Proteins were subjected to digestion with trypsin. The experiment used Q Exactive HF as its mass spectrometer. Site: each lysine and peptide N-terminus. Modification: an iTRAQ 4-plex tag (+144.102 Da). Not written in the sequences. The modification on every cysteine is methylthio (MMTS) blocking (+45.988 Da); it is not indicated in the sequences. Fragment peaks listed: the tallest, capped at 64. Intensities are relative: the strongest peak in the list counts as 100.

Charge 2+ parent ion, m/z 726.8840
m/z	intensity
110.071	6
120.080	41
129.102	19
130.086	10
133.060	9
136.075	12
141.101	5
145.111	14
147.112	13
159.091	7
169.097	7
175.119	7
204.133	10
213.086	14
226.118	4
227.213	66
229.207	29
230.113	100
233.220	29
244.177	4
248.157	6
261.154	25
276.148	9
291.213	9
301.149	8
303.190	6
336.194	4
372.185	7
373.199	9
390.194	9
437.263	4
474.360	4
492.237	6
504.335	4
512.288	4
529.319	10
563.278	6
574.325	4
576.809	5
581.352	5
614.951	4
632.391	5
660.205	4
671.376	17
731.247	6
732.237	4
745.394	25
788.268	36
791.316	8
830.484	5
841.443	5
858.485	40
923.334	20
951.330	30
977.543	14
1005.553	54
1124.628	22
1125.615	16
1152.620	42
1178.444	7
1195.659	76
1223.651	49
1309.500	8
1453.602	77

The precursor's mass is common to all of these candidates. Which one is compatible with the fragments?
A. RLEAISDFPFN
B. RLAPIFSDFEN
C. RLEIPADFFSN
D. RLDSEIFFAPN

D, i.e. RLDSEIFFAPN. A count of matched b and y ions gives 1 for A, 1 for B, 1 for C and 10 for D.

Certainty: 99%
Ion assignments:
y1 133.060
y2 230.113
y3 301.149
b3 529.319
b5 745.394
b5(2+) 373.199
b7 1005.553
b8 1152.620
b8(2+) 576.809
b9 1223.651
y2-NH3 213.086
b3-NH3 512.288
b6-NH3 841.443
a9 1195.659
imm. F 120.080
whole tag 145.111